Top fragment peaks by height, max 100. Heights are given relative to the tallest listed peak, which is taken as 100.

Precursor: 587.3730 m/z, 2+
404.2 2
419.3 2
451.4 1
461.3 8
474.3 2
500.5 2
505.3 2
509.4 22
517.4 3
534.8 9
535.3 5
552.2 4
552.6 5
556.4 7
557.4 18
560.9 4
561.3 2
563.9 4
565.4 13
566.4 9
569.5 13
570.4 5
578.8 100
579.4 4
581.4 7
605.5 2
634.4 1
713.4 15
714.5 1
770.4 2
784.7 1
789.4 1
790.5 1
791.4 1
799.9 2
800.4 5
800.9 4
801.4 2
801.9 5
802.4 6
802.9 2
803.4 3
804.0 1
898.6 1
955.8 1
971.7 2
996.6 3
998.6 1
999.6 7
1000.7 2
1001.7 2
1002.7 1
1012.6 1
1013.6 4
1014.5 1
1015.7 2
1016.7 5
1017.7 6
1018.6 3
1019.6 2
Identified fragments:
713.4 → y6
461.3 → b1
999.6 → b6
578.8 → precursor-H2O++
714.5 → y6 isotope
1000.7 → b6 isotope
Assignment: (tmtpro)-RPIINTR
Reliability: low
Lower-ranked matches: (tmtpro)-RLPITNR (very low)
More than one sequence is compatible with the scan.

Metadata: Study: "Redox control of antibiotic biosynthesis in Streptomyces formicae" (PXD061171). Origin (species): Streptomyces formicae. Sample details: material: whole-cell biomass; medium: SFM agar; time: 5 days growth. Cleavage enzyme: trypsin. Acquisition details: instrument Orbitrap Eclipse, fragmentation CID. Fragments were measured at unit resolution, so match them within 0.5 m/z.